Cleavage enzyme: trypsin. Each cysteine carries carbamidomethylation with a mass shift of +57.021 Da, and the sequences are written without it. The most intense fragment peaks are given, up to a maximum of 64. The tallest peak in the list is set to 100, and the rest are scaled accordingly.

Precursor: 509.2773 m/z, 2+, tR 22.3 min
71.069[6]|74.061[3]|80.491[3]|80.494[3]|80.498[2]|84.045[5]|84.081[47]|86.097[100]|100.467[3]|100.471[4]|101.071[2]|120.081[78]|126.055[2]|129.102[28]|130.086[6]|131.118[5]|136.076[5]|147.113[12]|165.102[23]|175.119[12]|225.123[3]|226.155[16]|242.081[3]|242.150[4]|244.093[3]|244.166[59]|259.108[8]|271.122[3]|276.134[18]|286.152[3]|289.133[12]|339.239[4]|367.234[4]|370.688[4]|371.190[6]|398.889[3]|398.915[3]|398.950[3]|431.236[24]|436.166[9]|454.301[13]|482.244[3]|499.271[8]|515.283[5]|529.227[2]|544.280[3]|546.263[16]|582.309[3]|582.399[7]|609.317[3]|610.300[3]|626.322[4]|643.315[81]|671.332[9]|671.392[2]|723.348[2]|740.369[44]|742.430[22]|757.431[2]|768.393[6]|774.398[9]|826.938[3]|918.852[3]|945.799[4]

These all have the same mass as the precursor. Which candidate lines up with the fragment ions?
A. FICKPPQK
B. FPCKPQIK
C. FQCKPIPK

The peptide is FQCKPIPK (C).

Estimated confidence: 90%
Matched peaks:
86.10,immonium L/I
120.08,immonium F
244.17,y2
84.08,immonium K-NH3
129.10,y1-H2O
742.43,y6
276.13,b2
226.16,y2-H2O
454.30,y4
147.11,y1
289.13,internal-CK
436.17,b3
774.40,b6
499.27,internal-CKPI
259.11,b2-NH3
582.40,y5
130.09,y1-NH3
84.05,immonium Q-NH3
339.24,y3-H2O
101.07,immonium Q